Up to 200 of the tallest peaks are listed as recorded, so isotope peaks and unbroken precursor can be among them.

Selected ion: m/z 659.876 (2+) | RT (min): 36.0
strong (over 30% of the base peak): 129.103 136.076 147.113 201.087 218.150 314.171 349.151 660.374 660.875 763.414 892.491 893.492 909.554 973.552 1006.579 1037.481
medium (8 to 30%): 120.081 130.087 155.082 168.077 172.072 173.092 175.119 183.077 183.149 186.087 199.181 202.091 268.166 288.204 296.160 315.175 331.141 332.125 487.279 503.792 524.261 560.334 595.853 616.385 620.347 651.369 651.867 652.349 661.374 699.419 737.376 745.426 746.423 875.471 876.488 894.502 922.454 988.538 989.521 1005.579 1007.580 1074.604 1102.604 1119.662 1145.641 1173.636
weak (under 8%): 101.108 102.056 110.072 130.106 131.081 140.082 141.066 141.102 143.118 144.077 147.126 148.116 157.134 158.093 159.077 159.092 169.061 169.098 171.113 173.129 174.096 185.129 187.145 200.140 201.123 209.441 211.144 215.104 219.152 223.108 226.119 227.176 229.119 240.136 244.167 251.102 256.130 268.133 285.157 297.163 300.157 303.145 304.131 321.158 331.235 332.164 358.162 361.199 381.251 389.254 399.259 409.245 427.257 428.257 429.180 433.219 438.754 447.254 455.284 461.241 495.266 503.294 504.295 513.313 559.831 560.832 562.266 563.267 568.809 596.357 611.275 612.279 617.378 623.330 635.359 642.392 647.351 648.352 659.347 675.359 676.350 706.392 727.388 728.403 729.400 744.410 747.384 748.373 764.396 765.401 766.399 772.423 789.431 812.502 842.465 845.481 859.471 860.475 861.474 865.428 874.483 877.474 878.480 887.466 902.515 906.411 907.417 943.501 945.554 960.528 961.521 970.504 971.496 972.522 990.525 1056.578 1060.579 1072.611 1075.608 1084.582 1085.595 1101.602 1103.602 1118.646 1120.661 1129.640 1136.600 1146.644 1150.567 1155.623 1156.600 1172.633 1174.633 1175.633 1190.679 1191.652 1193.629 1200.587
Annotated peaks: 101.108 = immonium K; 102.056 = a1; 120.081 = immonium F; 129.103 = y1-18; 130.087 = y1-17; 130.106 = y1-18 isotope; 147.113 = y1; 148.116 = y1 isotope; 173.092 = a2; 174.096 = a2 isotope; 183.077 = b2-18; 200.140 = y2-18; 201.087 = b2; 201.123 = y2-17; 202.091 = b2 isotope; 218.150 = y2; 219.152 = y2 isotope; 296.160 = b3-18; 297.163 = b3-18 isotope; 314.171 = b3; 315.175 = b3 isotope; 331.235 = y3; 399.259 = a4; 409.245 = b4-18; 427.257 = b4; 428.257 = b4 isotope; 433.219 = FER internal; 503.294 = y8(2+); 559.831 = y9(2+); 562.266 = FERE internal; 563.267 = FERE internal isotope; 616.385 = y5; 651.369 = prec-17(2+); 651.867 = prec-17(2+) isotope; 728.403 = y6-17; 729.400 = y6-17 isotope; 745.426 = y6; 859.471 = b7; 874.483 = y7-18; 875.471 = y7-17; 892.491 = y7; 970.504 = b8-18; 971.496 = b8-17; 988.538 = y8-17; 1005.579 = y8; 1084.582 = b9-17; 1101.602 = b9; 1118.646 = y9; 1155.623 = b10-17; 1172.633 = b10
Assignment: EALLFEREIAK
Reliability: 99%
Mods: none; Formula: C60H99N15O18; Cleavages seen: 9 of 10; Order not fixed by the main ion series: E1-A2

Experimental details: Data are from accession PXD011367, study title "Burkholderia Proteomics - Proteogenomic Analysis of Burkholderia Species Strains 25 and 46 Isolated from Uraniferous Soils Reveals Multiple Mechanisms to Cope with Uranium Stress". Sample origin: Burkholderia sp. H5.7(2011). Conditions of this sample: strain: SRS-46; genome: SAMN08567954; material: cells; treatment: untreated (no uranium); dose: 0 µM uranium; time: 1 day; medium: 4 M medium with 0.04% yeast extract. Proteins were cut into peptides with trypsin. The instrument in this experiment was Q Exactive.